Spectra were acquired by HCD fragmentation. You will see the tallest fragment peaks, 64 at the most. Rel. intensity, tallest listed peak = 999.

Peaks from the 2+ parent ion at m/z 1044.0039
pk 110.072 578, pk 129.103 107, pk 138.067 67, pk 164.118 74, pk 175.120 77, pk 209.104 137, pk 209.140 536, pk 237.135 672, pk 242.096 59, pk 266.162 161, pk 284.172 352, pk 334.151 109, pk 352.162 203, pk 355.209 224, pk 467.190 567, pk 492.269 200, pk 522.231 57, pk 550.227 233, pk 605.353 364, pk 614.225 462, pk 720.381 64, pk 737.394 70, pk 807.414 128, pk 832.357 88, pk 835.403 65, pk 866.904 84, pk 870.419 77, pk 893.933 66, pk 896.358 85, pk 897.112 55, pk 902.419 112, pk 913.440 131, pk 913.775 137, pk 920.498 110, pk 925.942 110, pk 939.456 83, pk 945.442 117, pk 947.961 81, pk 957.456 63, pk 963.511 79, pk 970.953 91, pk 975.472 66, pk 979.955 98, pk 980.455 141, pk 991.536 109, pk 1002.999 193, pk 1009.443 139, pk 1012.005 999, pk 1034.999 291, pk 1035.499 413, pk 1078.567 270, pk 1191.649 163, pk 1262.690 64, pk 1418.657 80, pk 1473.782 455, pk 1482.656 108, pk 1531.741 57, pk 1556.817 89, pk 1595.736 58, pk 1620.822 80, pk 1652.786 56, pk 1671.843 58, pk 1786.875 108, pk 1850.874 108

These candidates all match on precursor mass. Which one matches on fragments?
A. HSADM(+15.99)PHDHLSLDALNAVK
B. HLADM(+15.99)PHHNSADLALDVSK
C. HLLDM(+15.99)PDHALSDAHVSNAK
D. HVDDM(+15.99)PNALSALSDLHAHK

HVDDM(+15.99)PNALSALSDLHAHK, labeled D.

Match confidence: very high
Explained peaks:
| m/z | ion |
|---|---|
| 110.072 | imm(H) |
| 129.103 | y1-18 |
| 209.104 | int(HA) |
| 209.140 | a2 |
| 237.135 | b2 |
| 266.162 | y2-18 |
| 284.172 | y2 |
| 334.151 | b3-18 |
| 352.162 | b3 |
| 355.209 | y3 |
| 467.190 | b4 |
| 492.269 | y4 |
| 550.227 | b5-64 |
| 605.353 | y5 |
| 614.225 | b5 |
| 720.381 | y6 |
| 737.394 | y14^2 |
| 807.414 | y7 |
| 832.357 | b8-64 |
| 866.904 | b16^2 |
| 896.358 | b8 |
| 902.419 | b17^2 |
| 920.498 | y8 |
| 925.942 | y17^2 |
| 945.442 | b9-64 |
| 970.953 | b18^2 |
| 975.472 | y18^2 |
| 991.536 | y9 |
| 1009.443 | b9 |
| 1012.005 | precursor-64^2 |
| 1034.999 | precursor-18^2 |
| 1035.499 | precursor-17^2 |
| 1078.567 | y10 |
| 1191.649 | y11 |
| 1262.690 | y12 |
| 1418.657 | b14-64 |
| 1473.782 | y14 |
| 1482.656 | b14 |
| 1531.741 | b15-64 |
| 1556.817 | y15-64 |
| 1595.736 | b15 |
| 1620.822 | y15 |
| 1671.843 | y16-64 |
| 1786.875 | y17-64 |
| 1850.874 | y17 |